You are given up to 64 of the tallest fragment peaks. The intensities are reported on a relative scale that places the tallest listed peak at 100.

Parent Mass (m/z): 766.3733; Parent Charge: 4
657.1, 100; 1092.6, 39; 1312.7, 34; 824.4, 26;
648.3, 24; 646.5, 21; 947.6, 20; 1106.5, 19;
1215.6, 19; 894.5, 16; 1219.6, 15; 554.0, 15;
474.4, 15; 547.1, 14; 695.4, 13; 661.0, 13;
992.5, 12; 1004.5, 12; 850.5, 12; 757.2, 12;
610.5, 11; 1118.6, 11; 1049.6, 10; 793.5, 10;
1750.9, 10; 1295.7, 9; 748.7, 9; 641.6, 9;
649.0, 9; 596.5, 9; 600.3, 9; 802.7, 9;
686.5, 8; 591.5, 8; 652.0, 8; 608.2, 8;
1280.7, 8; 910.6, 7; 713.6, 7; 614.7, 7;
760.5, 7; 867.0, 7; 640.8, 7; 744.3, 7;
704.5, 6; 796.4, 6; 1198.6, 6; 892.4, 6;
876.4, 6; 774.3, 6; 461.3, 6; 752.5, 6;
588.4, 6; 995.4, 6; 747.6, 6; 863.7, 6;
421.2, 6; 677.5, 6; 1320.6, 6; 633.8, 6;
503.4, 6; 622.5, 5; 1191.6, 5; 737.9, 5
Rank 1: SGRFSC[Carbamidomethyl]EPAGGLTSLTEPPNGPGFGVRSDL
Match confidence: firm, 99%
Could also be: none in contention
Chemical formula: C131H204N38O45S; Monoisotopic mass: 3061.4563 Da; Explained intensity: 59%; From protein: NADH dehydrogenase [ubiquinone] flavoprotein 2, mitochondrial (NDUFV2, A0A6J0TPX2); Protein's organism: Pogona vitticeps; Neutral mass: 3061.464 Da
Fragment annotation:
- y(13)^2, 657.1
- y(13), 1312.7
- b(7), 824.4
- y(6), 646.5
- y(9), 947.6
- b(11), 1106.5
- y(12), 1215.6
- b(12), 1219.6
- b(11)^2, 554.0
- y(9)^2, 474.4
- b(6), 695.4
- b(13)^2, 661.0
- b(9), 992.5
- y(10), 1004.5
- y(8), 850.5
- b(12)^2, 610.5
- y(11), 1118.6
- b(10) or b(21)-H2O^2, 1049.6
- y(7), 793.5
- b(17), 1750.9
- y(13)-NH3, 1295.7
- b(16)-H2O^2, 802.7
- b(17)-H2O^2, 867.0
- b(14)^2, 704.5
- a(7), 796.4
- y(12)-NH3, 1198.6
- b(8)^2, 461.3
- b(13), 1320.6
- a(12), 1191.6

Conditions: The sample was taken from Pogona vitticeps. Digestion protease: trypsin. Which instrument? Orbitrap Fusion Lumos. The fragment scans are low resolution (about ±0.5 m/z).